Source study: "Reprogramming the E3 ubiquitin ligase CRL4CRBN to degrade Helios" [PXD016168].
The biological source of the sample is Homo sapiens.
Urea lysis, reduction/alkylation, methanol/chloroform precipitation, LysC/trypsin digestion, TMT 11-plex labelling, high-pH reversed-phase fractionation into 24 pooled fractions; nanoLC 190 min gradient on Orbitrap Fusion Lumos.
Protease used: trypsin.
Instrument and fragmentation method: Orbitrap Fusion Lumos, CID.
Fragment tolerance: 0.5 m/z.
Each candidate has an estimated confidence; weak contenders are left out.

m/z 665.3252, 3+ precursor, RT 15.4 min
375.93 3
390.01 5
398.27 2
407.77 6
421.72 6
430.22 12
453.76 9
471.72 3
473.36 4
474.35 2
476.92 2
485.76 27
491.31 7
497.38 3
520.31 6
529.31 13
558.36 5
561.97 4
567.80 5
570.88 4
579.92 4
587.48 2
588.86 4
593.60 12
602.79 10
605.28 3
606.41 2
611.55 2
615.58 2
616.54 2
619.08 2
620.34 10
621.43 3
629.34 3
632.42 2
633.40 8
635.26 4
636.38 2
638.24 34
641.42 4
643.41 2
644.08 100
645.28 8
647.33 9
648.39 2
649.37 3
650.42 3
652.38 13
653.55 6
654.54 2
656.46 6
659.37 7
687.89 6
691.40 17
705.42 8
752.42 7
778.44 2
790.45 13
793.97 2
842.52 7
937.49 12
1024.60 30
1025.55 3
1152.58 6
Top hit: (+229.16)-AEQM(+15.99)HQSFVAETSQR, 0.99
Precursor mass error: +0.6 ppm | Backbone bonds with an ion: 10 of 14 | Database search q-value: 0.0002 | Protein match: Centromere protein F (CENPF, P49454) | Residues: 870-884 | Protein's organism: Homo sapiens | Neutral mass: 1992.954 Da | Order taken from the database: A1-E2, T12-R15
Ions assigned: 421.72 = b5(2+), 430.22 = b2, 473.36 = y4-18, 474.35 = y4-18 M+1, 485.76 = b6(2+), 491.31 = y4, 529.31 = b7(2+), 558.36 = b3, 602.79 = b8(2+), 620.34 = y5, 621.43 = y5 M+1, 652.38 = b9(2+), 687.89 = b10(2+), 691.40 = y6, 705.42 = b4, 752.42 = b11(2+), 790.45 = y7, 842.52 = b5, 937.49 = y8, 1024.60 = y9, 1025.55 = y9 M+1, 1152.58 = y10